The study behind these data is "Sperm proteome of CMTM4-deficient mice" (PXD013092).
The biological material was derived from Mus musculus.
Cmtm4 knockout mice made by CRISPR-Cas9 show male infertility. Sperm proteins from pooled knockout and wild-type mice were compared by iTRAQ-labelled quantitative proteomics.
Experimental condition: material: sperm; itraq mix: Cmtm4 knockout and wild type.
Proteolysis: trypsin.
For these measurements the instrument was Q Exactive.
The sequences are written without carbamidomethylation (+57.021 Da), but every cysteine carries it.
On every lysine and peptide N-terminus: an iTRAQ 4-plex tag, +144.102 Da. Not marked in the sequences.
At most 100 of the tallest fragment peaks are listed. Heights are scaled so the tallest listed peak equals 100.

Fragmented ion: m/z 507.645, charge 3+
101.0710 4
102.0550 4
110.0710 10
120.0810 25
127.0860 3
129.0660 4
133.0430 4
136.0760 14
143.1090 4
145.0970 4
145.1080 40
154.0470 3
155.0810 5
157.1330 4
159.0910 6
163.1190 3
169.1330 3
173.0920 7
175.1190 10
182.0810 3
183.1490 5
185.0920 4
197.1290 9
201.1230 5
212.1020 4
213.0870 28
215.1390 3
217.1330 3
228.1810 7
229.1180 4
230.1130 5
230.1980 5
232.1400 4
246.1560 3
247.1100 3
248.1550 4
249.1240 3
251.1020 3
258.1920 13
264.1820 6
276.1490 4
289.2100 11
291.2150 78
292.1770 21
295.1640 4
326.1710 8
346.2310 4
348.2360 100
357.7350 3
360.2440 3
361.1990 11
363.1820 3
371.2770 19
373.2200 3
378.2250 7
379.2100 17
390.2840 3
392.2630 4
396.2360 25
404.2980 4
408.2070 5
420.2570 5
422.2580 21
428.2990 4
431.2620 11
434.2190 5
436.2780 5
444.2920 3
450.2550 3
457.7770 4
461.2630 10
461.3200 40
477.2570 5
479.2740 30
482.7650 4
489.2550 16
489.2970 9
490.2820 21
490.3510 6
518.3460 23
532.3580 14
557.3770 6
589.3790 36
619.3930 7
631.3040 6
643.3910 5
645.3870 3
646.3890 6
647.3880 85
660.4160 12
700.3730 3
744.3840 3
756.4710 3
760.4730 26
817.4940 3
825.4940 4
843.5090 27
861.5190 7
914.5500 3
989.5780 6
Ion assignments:
291.2150 → y1
348.2360 → y2
461.3200 → y3
532.3580 → y4
589.3790 → y5
660.4160 → y6
258.1920 → b1
371.2770 → b2
518.3460 → b3
647.3880 → b4
760.4730 → b5
861.5190 → b6
989.5780 → b8
444.2920 → y3-NH3
643.3910 → y6-NH3
843.5090 → b6-H2O
914.5500 → b7-H2O
230.1980 → a1
490.3510 → a3
619.3930 → a4
101.0710 → int. AG-CO
129.0660 → int. AG
145.0970 → int. TA-CO
155.0810 → int. TA-H2O
173.0920 → int. TA
197.1290 → int. IT-H2O
212.1020 → int. TAG-H2O
215.1390 → int. IT
230.1130 → int. TAG
102.0550 → immonium E
120.0810 → immonium F
145.1080 → intact tag
Peptide call: ILFEITAGALGK (prob. 0.99)
Mods: only the fixed ones
Theoretical neutral mass: 1519.9218 Da
Taxon: Mus musculus
Observed mass: 1519.913 Da